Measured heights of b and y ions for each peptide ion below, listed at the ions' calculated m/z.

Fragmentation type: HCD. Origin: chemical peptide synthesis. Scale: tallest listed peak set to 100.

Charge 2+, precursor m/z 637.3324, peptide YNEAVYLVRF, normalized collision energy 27
166.086	13	y1
278.114	43	b2
322.187	15	y2
407.156	25	b3
421.256	15	y3
478.193	19	b4
534.340	21	y4
554.793	2	b9²⁺
577.262	6	b5
697.403	100	y5
740.325	2	b6
796.472	65	y6
853.409	1	b7
867.509	55	y7
996.551	56	y8
1108.579	2	b9
1110.594	13	y9

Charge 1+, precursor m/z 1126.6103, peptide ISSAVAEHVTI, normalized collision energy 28
359.193	3	b4
458.261	3	b5
469.277	36	y4
529.298	4	b6
598.320	12	y5
658.341	14	b7
669.357	13	y6
768.425	3	y7
795.400	81	b8
894.468	100	b9
926.494	3	y9
995.516	30	b10
1013.526	6	y10

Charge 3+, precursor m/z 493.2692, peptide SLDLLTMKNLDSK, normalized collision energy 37
147.113	19	y1
201.123	100	b2
234.145	51	y2
316.150	10	b3
349.172	9	y3
418.221	3	y7²⁺
462.256	9	y4
468.745	7	y8²⁺
525.287	8	y9²⁺
576.299	22	y5
581.829	3	y10²⁺
639.342	4	y11²⁺
704.394	22	y6
835.434	15	y7
936.482	28	y8
1049.566	10	y9

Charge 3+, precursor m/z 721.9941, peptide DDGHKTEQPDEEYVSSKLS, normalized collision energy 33
106.050	14	y1
110.071	27	imm. H
219.134	29	y2
231.061	17	b2
347.229	32	y3
392.167	8	b7²⁺
425.142	35	b4
434.261	29	y4
456.196	26	b8²⁺
504.723	15	b9²⁺
521.293	89	y5
553.237	41	b5
562.236	61	b10²⁺
620.361	61	y6
626.757	45	b11²⁺
654.284	17	b6
691.279	91	b12²⁺
772.810	41	b13²⁺
783.425	33	y7
822.345	12	b14²⁺
911.385	100	b8
1041.510	17	y9
1156.537	6	y10
1252.508	11	b11
1253.590	20	y11

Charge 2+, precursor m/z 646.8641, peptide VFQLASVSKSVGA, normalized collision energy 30
147.076	29	y2
246.145	5	y3
247.144	44	b2
333.177	3	y4
375.203	100	b3
461.272	22	y5
488.287	20	b4
523.796	4	y11²⁺
524.295	5	b10²⁺
548.304	54	y6
559.324	16	b5
602.340	6	b12²⁺
647.372	63	y7
734.404	69	y8
805.441	80	y9
832.456	8	b8
918.525	44	y10
1046.584	14	y11
1047.583	27	b10
1146.652	4	b11

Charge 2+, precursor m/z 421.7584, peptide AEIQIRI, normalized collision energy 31
132.102	4	y1
201.087	49	b2
288.203	19	y2
314.171	4	b3
321.719	8	y5²⁺
401.287	31	y3
529.346	99	y4
642.430	100	y5
711.415	2	b6
771.472	13	y6